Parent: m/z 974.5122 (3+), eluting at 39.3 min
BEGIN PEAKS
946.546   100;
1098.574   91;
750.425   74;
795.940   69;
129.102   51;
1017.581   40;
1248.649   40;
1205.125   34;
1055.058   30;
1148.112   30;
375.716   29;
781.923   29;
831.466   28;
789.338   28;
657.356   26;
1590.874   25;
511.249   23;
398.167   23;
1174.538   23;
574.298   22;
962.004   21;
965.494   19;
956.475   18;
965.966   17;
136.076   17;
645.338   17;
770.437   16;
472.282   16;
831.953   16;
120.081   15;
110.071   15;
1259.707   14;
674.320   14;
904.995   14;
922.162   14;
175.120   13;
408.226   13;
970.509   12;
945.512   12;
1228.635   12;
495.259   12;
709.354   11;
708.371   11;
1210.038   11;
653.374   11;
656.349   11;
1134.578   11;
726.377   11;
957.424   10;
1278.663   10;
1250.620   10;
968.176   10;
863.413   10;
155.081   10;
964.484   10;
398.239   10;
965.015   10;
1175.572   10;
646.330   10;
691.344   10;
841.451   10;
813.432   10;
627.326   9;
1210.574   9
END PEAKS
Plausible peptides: {"GTGPLSNVSWNFAPFSGGKAPVPPAAAPAR": "high"}
Modified residues: none
Theoretical neutral mass: 2920.4984 Da
Intensity explained: 56%
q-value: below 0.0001
Species: Akkermansia muciniphila
Stretches of unproven order: G1-L5, P14-S16, G17-K19, P21-V22, P24-A29
Marked peaks: y1 = 175.120, y7 = 653.374, y8 = 750.425, y8^2+ = 375.716, y10 = 946.546, y11 = 1017.581, y14 = 1259.707, y17 = 1590.874, y17^2+ = 795.940, y18^2+ = 831.466, y19^2+ = 904.995, y20^2+ = 962.004, y21^2+ = 1055.058, y22^2+ = 1098.574, y23^2+ = 1148.112, y24^2+ = 1205.125, y25^2+ = 1248.649, b8 = 726.377, b5-18 = 408.226, b6-18 = 495.259, b8-18 = 708.371, b8-17 = 709.354, int GP = 155.081, int PFSGGK = 574.298, immonium F = 120.081

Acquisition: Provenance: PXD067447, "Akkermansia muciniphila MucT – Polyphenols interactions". Source organism: Akkermansia muciniphila ATCC BAA-835. Recorded for this sample: strain: MucT (ATCC BAA-835); material: cells; medium: basal medium; treatment: vehicle control; time: 21 h. enzyme=trypsin. Instrument = Orbitrap Exploris 480; fragmentation = HCD.